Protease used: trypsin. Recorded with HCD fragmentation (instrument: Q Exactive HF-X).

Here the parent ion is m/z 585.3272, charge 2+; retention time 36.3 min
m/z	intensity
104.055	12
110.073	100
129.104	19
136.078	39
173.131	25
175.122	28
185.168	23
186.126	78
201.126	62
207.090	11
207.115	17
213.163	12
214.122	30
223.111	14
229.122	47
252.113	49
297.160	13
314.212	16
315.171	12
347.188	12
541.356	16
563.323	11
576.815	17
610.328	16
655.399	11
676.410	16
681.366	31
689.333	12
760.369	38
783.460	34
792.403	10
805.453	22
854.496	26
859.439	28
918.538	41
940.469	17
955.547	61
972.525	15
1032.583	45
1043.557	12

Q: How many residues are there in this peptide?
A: The peptide has 10 residues.

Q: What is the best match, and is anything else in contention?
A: {"HNLELTSSIR": "confident"}

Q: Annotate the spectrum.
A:
  110.073 imm H
  175.122 y1
  252.113 b2
  347.188 b3-H2O
  563.323 y5
  576.815 parent-NH3²⁺
  676.410 y6
  805.453 y7
  918.538 y8
  1032.583 y9
Probable second peptide in the scan: NVTAGANPVGIR, 2+, precursor 584.83. Ions: b2 214.122, b3 315.171, y5 541.356, y6 655.399, y8 783.460, y9 854.496, y10 955.547